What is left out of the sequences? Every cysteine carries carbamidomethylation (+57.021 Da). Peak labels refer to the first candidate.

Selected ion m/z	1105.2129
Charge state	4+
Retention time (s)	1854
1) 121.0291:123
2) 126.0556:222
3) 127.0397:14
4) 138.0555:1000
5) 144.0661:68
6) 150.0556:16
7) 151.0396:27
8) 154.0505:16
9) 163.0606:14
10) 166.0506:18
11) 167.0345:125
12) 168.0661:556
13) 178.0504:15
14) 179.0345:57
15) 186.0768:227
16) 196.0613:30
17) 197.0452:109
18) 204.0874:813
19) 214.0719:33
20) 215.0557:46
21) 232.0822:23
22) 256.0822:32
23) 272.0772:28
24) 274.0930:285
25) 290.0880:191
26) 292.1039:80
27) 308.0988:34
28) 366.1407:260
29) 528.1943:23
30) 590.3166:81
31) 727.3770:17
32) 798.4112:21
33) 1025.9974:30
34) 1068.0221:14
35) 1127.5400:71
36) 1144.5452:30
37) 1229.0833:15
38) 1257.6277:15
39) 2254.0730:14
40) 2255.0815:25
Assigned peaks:
oxonium HexNAc fragment 138.06
oxonium HexNAc fragment 144.07
oxonium HexNAc-2H2O 168.07
oxonium HexNAc-H2O 186.08
oxonium HexNAc 204.09
oxonium NeuAc-H2O 274.09
oxonium NeuAc 292.10
oxonium HexHexNAc 366.14
oxonium Hex2HexNAc 528.19
y(6) 590.32
y(7) 727.38
y(8) 798.41
Y0++ 1026.00
Y1++ 1127.54
y(11) 1144.55
Y2++ 1229.08
y(12) 1257.63
Y1 2254.07
Y1 isotope 2255.08
Likeliest peptide: SSLNQTYICSVAHPASSTK carrying about 2367 Da of N-glycan of unsettled composition
Certainty: 90%

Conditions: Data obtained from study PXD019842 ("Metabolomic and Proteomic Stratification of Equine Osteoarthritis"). Source species: Equus caballus. Recorded for this sample: material: synovial fluid; extract: native (no depletion). Proteins were subjected to digestion with trypsin. Measured on Q Exactive.